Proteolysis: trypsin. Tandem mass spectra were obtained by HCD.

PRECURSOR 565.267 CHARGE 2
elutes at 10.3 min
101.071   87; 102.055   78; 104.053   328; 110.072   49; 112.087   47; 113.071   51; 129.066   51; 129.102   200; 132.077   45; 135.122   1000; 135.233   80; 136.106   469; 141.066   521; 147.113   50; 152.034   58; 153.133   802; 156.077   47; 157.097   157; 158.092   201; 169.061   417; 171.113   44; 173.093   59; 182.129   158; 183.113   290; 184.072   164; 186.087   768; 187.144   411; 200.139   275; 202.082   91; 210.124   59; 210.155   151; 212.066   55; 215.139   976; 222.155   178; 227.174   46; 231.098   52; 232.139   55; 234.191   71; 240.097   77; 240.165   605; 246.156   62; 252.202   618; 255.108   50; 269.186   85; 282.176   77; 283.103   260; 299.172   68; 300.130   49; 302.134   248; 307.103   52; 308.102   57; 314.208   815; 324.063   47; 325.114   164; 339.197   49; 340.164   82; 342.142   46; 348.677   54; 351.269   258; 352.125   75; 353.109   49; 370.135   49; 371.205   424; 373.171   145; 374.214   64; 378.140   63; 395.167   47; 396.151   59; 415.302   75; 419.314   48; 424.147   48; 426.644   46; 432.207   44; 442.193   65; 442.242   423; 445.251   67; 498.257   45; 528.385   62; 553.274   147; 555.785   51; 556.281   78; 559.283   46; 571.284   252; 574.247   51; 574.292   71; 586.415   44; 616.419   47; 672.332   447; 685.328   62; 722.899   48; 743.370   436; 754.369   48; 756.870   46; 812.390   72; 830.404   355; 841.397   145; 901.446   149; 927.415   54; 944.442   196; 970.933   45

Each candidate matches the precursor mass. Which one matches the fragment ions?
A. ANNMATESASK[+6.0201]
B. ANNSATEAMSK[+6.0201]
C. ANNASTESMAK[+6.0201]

It is B, ANNSATEAMSK[+6.0201]. Matched b and y ions stand at 6 for A, 11 for B and 8 for C.

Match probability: 99%
Annotated peaks: y1-H2O (135.122), y1 (153.133), b2 (186.087), y2 (240.165), y1-NH3 (136.106), y6 (672.332), y7 (743.370), y3 (371.205), y4 (442.242), b2-NH3 (169.061), y8 (830.404), immonium M (104.053), b3-NH3 (283.103), y5 (571.284), int(ATE) (302.134), a2 (158.092), y9 (944.442), y2-H2O (222.155), int(NS-H2O) (184.072), y5-H2O (553.274), int(ATEA) (373.171), int(NS) (202.082), immonium E (102.055), y8-H2O (812.390), int(AT) (173.093), y9-NH3 (927.415), int(TE) (231.098), b4-NH3 (370.135), b3 (300.130)